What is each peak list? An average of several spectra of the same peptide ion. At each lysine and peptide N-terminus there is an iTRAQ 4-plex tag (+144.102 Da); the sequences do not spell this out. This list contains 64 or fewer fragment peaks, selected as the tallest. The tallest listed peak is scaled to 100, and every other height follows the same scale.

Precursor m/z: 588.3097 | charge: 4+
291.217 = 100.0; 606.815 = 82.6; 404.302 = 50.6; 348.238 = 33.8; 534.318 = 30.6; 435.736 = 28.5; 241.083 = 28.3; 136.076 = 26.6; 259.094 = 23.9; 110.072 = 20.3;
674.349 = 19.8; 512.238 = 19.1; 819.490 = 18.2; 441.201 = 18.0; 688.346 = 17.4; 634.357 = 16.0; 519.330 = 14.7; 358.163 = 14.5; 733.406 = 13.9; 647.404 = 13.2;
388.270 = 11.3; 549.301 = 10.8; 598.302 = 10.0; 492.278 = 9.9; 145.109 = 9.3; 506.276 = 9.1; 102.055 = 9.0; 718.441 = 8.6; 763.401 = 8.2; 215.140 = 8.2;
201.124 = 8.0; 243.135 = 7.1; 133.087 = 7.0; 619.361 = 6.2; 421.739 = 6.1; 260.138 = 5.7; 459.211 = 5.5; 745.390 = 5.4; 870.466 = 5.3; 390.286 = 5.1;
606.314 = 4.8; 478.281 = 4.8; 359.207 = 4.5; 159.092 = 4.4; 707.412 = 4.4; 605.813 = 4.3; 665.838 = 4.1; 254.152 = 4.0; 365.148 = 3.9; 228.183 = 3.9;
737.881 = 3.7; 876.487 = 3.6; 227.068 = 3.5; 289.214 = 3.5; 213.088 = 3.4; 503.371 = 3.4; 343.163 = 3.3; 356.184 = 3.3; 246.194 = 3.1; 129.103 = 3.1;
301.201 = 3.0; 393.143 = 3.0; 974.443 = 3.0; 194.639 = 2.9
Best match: DVFINHINDYVLEDDIK
Posterior probability: 0.99
Lower-ranked matches: none
Elemental formula: C101[13C]6H164N24[15N]2O33; Matched intensity: 61%
Fragment ions: y1 291.217, b9++ 606.815, y2 404.302, b6++ 435.736, imm(Y) 136.076, imm(H) 110.072, b10++ 688.346, y4 634.357, y3 519.330, int(LED) 358.163, b5 733.406, b8++ 549.301, b9-NH3++ 598.302, b7++ 492.278, cleaved tag 145.109, b3 506.276, imm(E) 102.055, y5 763.401, int(LE-CO) 215.140, int(LE) 243.135, b4 619.361, b1 260.138, y5-H2O 745.390, b6 870.466, a3 478.281, b2 359.207, b11++ 737.881, y6 876.487, int(IND) 343.163, int(NDY) 393.143

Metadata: Material from Plasmodium falciparum was analysed. Fragmentation = HCD.